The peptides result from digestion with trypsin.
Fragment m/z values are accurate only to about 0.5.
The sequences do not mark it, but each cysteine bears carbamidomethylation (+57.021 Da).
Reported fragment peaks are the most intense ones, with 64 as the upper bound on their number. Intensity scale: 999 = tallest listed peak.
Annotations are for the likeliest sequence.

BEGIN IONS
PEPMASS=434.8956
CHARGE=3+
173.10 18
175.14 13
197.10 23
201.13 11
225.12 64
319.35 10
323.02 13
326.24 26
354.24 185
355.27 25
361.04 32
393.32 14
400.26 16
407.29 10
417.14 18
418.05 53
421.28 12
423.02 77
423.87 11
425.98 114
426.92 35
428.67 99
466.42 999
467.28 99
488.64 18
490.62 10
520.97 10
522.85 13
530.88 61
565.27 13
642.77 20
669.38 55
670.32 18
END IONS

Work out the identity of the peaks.
466.42 y8++; 530.88 y9++; 225.12 b2-H2O; 354.24 b3-H2O or y9+++

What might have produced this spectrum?
* ELEPLRDMTAK	high

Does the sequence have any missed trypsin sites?
The peptide has 1, after R6.

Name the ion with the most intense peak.
That peak, m/z 466.42, is y8++: the last 8 residues (PLRDMTAK), charge 2+.

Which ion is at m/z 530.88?
The m/z 530.88 peak is y9++, meaning the last 9 residues (EPLRDMTAK), charge 2+.